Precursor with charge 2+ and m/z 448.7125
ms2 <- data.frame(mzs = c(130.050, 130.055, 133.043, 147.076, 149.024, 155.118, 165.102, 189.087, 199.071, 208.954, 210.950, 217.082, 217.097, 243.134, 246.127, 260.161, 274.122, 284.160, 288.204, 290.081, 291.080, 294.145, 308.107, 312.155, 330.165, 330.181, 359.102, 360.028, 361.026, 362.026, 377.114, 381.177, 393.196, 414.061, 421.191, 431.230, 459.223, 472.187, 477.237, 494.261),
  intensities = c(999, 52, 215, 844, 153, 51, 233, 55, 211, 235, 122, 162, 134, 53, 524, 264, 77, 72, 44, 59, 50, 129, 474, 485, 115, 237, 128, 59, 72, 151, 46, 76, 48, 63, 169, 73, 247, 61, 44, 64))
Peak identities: 130.050 y1-NH3, 133.043 immonium C(cam), 147.076 y1, 189.087 a2, 199.071 b2-H2O, 217.082 b2, 243.134 y2-NH3, 246.127 internal-C[+57.0215]I-CO, 260.161 y2, 274.122 internal-C[+57.0215]I, 308.107 internal-FC[+57.0215], 312.155 b3-H2O, 330.165 b3, 421.191 internal-IFC[+57.0215], 459.223 b4-H2O, 477.237 b4
What it could be: {"ESIFC[+57.0215]IQ": "98%"}
Modifications: carbamidomethylation on C5
Calculated mass: 895.4110 Da
Cleavage: one end was not made by the enzyme
Stretches of unproven order: E1-S2

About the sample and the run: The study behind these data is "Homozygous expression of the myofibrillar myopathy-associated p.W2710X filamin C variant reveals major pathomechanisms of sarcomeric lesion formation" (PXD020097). In terms of species, the sample is from Mus musculus. Experimental condition: material: soleus muscle fiber sarcoplasm, laser-microdissected; extract: tryptic digest. Protein digestion was performed with trypsin. The spectra were recorded on Q Exactive.